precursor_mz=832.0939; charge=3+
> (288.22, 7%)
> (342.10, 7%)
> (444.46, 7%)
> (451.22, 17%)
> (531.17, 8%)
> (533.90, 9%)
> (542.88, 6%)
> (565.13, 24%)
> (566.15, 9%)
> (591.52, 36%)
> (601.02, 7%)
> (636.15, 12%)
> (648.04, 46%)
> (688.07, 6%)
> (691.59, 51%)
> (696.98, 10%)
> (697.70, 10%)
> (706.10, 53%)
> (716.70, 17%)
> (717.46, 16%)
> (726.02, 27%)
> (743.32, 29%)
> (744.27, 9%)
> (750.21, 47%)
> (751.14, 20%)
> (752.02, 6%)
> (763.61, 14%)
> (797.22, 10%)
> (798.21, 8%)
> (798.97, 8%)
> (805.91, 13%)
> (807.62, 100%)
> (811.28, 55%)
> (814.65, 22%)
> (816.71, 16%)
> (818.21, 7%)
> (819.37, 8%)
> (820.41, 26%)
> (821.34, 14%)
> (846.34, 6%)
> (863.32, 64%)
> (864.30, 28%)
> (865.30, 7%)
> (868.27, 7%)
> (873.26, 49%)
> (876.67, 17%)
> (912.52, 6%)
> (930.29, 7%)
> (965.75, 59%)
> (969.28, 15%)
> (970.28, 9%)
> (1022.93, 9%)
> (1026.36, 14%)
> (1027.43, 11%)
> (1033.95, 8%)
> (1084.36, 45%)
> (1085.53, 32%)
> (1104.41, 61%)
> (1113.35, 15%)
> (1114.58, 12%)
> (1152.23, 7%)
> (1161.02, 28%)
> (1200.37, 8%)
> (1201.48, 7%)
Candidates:
1. (+229.16)-LTSPDPEDPLSSYINANYIR (near certain, 99%)
Modifications: a TMT 6/10/11-plex tag on the N-terminus
Calculated monoisotopic mass: 2493.2590 Da
Matched intensity: 63%
Cleavages seen: 14 of 19
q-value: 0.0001
Species: Mus musculus
Neutral mass: 2493.260 Da
Order not fixed by the main ion series: L1-S3, P4-D5, P6-E7, P9-L10
Peak assignments: 451.22 = y3, 531.17 = b3, 565.13 = y4, 566.15 = y4 M+1, 636.15 = y5, 648.04 = b10++, 691.59 = b11++, 706.10 = y12++, 743.32 = b5, 744.27 = b5 M+1, 750.21 = y6, 751.14 = y6 M+1, 763.61 = y13++, 816.71 = b13++, 846.34 = y7-NH3, 863.32 = y7, 864.30 = y7 M+1, 873.26 = b14++, 876.67 = y15++, 930.29 = b15++, 965.75 = b16++, 969.28 = b7, 970.28 = b7 M+1, 1022.93 = b17++, 1026.36 = y8, 1027.43 = y8 M+1, 1084.36 = b8, 1085.53 = b8 M+1, 1104.41 = b18++, 1113.35 = y9, 1161.02 = b19++, 1200.37 = y10

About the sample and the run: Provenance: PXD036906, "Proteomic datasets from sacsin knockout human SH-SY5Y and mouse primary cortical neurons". Origin (species): Mus musculus. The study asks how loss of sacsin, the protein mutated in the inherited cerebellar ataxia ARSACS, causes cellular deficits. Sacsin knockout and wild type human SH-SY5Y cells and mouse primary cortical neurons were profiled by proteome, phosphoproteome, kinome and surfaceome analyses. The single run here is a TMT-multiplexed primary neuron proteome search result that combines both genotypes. For digestion, trypsin was used. The experiment used CID for fragmentation. Fragments were measured at unit resolution, so match them within 0.5 m/z.